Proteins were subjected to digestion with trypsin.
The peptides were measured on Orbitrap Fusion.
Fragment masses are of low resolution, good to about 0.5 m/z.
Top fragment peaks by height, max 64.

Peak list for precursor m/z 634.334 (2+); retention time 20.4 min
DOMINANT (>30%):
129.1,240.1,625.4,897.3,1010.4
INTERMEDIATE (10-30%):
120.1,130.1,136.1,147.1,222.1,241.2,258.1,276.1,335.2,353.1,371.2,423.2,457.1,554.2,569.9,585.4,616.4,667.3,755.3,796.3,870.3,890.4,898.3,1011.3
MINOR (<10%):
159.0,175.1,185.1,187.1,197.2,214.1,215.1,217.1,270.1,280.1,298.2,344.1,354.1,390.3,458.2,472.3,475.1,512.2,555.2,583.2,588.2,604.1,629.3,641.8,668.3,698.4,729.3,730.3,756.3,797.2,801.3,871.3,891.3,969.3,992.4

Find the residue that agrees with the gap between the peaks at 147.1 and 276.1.
The separation is 129.0, consistent with glutamate (E) at residue mass 129.0.

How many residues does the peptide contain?
10 amino acid residues.

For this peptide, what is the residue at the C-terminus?
It is lysine (K).

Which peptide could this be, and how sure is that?
EKLTELMFEK
Posterior probability: 99%

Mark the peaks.
F immonium = 120.1; y1-H2O+ = 129.1; y1+ = 147.1; b2-H2O+ = 240.1; b2+ = 258.1; y2+ = 276.1; b3-H2O+ = 353.1; b3+ = 371.2; y3+ = 423.2; b4+ = 472.3; y4+ = 554.2; y4+ 13C = 555.2; y9++ = 569.9; b5-H2O+ = 583.2; precursor-H2O++ = 625.4; y5+ = 667.3; y5+ 13C = 668.3; y6+ = 796.3; y6+ 13C = 797.2; y7+ = 897.3; y7+ 13C = 898.3; y8+ = 1010.4; y8+ 13C = 1011.3